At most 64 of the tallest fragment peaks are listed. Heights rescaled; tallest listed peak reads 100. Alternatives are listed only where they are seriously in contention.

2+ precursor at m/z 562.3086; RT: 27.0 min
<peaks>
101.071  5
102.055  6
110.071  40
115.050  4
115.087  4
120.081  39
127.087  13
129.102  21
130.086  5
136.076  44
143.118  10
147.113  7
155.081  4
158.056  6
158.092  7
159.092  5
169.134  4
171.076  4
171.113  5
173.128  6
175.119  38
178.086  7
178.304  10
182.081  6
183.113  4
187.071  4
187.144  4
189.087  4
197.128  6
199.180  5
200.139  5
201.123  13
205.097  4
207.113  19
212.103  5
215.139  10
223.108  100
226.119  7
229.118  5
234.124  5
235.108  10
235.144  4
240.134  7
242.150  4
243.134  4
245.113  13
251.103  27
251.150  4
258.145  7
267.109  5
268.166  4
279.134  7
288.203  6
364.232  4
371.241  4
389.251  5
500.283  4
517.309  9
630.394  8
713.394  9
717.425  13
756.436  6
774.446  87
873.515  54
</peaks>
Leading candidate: SYVGSLQTLR, probability 99%
Molecular formula: C49H82N14O16
Monoisotopic mass: 1122.6033 Da
Explained intensity: 60%
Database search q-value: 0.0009
Measured neutral mass: 1122.603 Da
Termini: one end was not made by the enzyme
Annotated peaks:
immonium Q: 101.071
immonium Y: 136.076
y1-17: 158.092
internal-SL-28: 173.128
y1: 175.119
internal-SL-18: 183.113
internal-TL-28: 187.144
internal-TL-18: 197.128
internal-SL: 201.123
internal-TL: 215.139
a2: 223.108
internal-GSL-18: 240.134
internal-LQ: 242.150
b2: 251.103
internal-GSL: 258.145
y2: 288.203
y3-18: 371.241
y3: 389.251
y4-17: 500.283
y4: 517.309
y5: 630.394
y6: 717.425
y7-18: 756.436
y7: 774.446
y8: 873.515

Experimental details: The sample under study is from Scylla paramamosain. Proteolysis: trypsin. Recorded with HCD fragmentation (instrument: Orbitrap Fusion Lumos).